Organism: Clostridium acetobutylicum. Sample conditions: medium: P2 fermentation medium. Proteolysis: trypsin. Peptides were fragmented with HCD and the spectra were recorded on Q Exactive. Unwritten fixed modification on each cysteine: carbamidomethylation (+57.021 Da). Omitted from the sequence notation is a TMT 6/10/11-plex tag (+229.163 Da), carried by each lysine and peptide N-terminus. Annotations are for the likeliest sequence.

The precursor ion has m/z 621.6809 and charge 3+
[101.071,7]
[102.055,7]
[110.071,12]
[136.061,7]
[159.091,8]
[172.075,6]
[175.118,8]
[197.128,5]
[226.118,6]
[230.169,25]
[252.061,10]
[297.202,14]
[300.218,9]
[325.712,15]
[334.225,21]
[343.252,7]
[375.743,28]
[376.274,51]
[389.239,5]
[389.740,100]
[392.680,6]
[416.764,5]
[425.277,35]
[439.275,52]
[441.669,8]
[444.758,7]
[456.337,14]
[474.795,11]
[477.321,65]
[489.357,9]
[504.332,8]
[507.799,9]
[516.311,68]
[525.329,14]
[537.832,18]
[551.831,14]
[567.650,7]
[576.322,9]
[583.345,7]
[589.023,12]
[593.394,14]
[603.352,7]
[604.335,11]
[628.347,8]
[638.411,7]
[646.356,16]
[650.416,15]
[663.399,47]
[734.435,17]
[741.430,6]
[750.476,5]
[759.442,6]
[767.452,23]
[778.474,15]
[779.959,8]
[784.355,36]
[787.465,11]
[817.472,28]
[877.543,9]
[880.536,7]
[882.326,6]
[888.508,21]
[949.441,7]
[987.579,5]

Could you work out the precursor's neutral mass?
Result 1862.021 Da; calc: (m/z − 1.00728) × 3.

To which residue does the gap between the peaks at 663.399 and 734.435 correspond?
The residue mass of alanine (A) is 71.037, which matches the gap of 71.036.

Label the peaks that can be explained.
y1 +K: 376.274
y2 +T: 477.321
y3 +W: 663.399
y4 +A: 734.435
b1 +L: 343.252
b2 +L: 456.337
b3 +H: 593.394
b3++: 297.202
b4 +G: 650.416
b4++: 325.712
b5 +Q: 778.474
b5++: 389.740
b6 +V: 877.543
b6++: 439.275
b7++ +A: 474.795
y5-H3PO4: 817.472
y6-H3PO4: 888.508
y6-H3PO4++: 444.758
y7-H3PO4: 987.579
b8-H3PO4++: 516.311
b9-H3PO4++: 551.831
a5: 750.476
parent-H3PO4+++: 589.023
Imm-Q: 101.071
Imm-H: 110.071
Imm-W: 159.091
tag ion: 230.169

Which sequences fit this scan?
LLHGQVAT[Phospho]AWTK
How sure: very strong

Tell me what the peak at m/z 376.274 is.
The peak at m/z 376.274 is the ion y1, which here means the last residue (K), charge 1+.